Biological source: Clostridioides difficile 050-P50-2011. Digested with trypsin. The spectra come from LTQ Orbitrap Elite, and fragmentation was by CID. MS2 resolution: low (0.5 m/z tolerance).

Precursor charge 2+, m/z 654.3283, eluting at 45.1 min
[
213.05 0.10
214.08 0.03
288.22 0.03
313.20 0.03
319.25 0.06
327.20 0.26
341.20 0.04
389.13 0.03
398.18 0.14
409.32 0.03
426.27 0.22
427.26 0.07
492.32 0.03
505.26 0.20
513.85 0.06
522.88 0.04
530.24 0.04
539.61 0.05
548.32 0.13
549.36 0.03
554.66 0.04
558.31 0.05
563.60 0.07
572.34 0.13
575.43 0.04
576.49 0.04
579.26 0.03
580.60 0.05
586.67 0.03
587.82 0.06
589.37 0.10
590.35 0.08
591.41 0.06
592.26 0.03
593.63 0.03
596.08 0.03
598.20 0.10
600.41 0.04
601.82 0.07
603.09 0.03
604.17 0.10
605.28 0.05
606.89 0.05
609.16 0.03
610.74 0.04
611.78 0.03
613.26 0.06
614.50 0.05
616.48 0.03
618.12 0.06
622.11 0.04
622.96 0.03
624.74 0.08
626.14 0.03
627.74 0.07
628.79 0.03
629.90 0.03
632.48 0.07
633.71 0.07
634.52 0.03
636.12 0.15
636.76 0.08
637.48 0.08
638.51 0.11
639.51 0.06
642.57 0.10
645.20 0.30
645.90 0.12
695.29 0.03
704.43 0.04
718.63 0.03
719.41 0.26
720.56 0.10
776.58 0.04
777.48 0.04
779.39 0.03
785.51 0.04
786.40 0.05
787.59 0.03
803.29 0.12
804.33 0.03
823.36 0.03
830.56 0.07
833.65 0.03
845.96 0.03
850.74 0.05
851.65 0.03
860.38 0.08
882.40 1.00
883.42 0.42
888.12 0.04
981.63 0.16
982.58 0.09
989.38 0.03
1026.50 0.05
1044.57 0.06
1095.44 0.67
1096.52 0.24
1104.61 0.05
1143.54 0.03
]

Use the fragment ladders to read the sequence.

The precursor's neutral mass is 1306.642 Da, given m/z 654.3283 and charge 2+.

In the y series, reading runs from the C-terminus and begins at water plus a proton (19.018):
y? 319.25: +300.23 = a gap that may be H + Y, or N + W (this step gives no order)
y? 505.26: +186.01 = a gap that may be W, or A + D, or E + G, or S + V (this step gives no order)
y? 604.17: +98.91 = V
y? 719.41: +115.24 = D
y? 882.40: +162.99 = Y
y? 981.63: +99.23 = V
y? 1095.44: +113.81 = N
Subtract the last y ion from the whole peptide (MH+): 212.21 = a gap that may be D + P, or L/I + V (this step gives no order)

Take a proton (1.007) as the start and read the b series from the N-terminus:
b2 213.05: +212.04 = a gap that may be D + P, or L/I + V (this step gives no order)
b3 327.20: +114.15 = N
b4 426.27: +99.07 = V
b5 589.37: +163.10 = Y
b6 704.43: +115.06 = D
b7 803.29: +98.86 = V
b8 860.38: +57.09 = G
b9 989.38: +129.00 = E
b10 1104.61: +115.23 = D
Delta mass, final b ion to full peptide (MH+ minus water): 185.03 = a gap that may be A + N, or G + K/Q (this step gives no order)

Putting the steps together: [gap 212.04]NVYDVGED[gap 185.03]. This is not a full sequence.

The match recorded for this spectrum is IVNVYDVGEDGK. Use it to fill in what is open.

IV weighs 212.152, for the gap of 212.04.
GK weighs 185.116, for the gap of 185.03.
The whole peptide comes to 1306.640 Da, against 1306.642 measured.

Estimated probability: 99%
Fragment annotation: {"y3 +DGK": 319.25, "y5 +GE": 505.26, "y6 +V": 604.17, "y7 +D": 719.41, "y8 +Y": 882.40, "y9 +V": 981.63, "y10 +N": 1095.44, "y10^2": 548.32, "y11^2 +V": 598.20, "b2 +IV": 213.05, "b3 +N": 327.20, "b4 +V": 426.27, "b5 +Y": 589.37, "b6 +D": 704.43, "b7 +V": 803.29, "b8 +G": 860.38, "b9 +E": 989.38, "b10 +D": 1104.61, "b4-17": 409.32, "b5-17": 572.34, "b7-18": 785.51, "b7-17": 786.40, "b11-18": 1143.54, "a4": 398.18, "parent-18^2": 645.20, "b4 13C": 427.26, "y6 13C": 605.28, "y7 13C": 720.56, "b7-17 13C": 787.59, "b7 13C": 804.33, "y8 13C": 883.42, "y9 13C": 982.58, "y10 13C": 1096.52}